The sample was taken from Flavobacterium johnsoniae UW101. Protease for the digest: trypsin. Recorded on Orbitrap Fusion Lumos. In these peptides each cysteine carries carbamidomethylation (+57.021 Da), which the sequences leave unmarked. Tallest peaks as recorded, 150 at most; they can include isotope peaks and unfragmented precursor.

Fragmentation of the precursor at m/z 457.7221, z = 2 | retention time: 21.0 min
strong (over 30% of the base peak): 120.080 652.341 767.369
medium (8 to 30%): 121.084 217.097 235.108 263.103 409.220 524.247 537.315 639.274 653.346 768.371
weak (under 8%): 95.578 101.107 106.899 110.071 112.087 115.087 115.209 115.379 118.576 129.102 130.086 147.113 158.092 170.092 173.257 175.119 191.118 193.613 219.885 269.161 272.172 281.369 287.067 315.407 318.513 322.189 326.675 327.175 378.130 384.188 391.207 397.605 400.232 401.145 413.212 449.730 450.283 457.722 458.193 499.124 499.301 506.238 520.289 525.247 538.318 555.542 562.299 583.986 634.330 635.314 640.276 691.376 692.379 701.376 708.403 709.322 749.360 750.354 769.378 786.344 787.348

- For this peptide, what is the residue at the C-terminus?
  Lysine, K.

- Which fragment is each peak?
  * 147.113 = y1
* 450.283 = y3
* 537.315 = y4
* 269.161 = y4^2
* 652.341 = y5
* 326.675 = y5^2
* 767.369 = y6
* 384.188 = y6^2
* 263.103 = b2
* 378.130 = b3
* 129.102 = y1-18
* 130.086 = y1-17
* 520.289 = y4-17
* 634.330 = y5-18
* 635.314 = y5-17
* 749.360 = y6-18
* 235.108 = a2
* 457.722 = parent^2
* 391.207 = internal SFR
* 506.238 = internal DSFR
* 101.107 = imm K
* 112.087 = imm R-17
* 120.080 = imm F
* 121.084 = imm F M+1
* 327.175 = y5^2 M+1
* 538.318 = y4 M+1
* 653.346 = y5 M+1
* 768.371 = y6 M+1
* 769.378 = y6 M+2

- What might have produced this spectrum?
  FDDSFRK, very high

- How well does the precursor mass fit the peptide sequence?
  Error in ppm: +0.3 (calculated m/z 457.7220).